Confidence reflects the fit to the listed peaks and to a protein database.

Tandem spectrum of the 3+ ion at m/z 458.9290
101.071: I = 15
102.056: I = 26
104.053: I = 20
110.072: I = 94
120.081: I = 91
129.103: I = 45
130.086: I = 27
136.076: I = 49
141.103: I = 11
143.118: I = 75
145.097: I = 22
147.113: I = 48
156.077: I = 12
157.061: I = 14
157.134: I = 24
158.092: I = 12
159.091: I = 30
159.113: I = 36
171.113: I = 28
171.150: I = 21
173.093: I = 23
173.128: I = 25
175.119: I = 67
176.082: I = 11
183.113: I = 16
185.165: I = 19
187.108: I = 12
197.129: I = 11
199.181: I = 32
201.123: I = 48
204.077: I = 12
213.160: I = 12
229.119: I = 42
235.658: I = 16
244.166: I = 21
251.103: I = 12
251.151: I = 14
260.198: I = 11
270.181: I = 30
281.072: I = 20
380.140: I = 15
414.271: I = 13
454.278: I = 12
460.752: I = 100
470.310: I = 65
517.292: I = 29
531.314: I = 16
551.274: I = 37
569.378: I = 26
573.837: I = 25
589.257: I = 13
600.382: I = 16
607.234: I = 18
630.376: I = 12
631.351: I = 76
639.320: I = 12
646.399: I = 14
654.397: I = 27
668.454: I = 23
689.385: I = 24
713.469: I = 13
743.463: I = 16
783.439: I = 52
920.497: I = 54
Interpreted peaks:
147.11 → y1 +K
454.28 → y3 +LH[Carbamidomethyl]
654.40 → y5 +SI
783.44 → y6 +E
920.50 → y7 +H
460.75 → y7^2
517.29 → y8^2 +I
573.84 → y9^2 +L
631.35 → y10^2 +D
229.12 → b2 +LD
129.10 → y1-H2O
130.09 → y1-NH3
201.12 → a2
102.06 → imm E
110.07 → imm H
Interpretation: LDLIHESILH[Carbamidomethyl]K (prob. 75%); else anything else (prob. 25%)

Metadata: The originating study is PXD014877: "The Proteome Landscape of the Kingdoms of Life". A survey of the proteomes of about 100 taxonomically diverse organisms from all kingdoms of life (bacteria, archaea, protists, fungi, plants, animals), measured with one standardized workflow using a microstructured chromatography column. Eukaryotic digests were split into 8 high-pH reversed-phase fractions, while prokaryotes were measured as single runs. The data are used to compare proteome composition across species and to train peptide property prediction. Recorded for this sample: organism: Gallus gallus; fraction: high-pH fraction 7. The protease used was trypsin. Spectra were acquired by HCD fragmentation; the instrument was Q Exactive.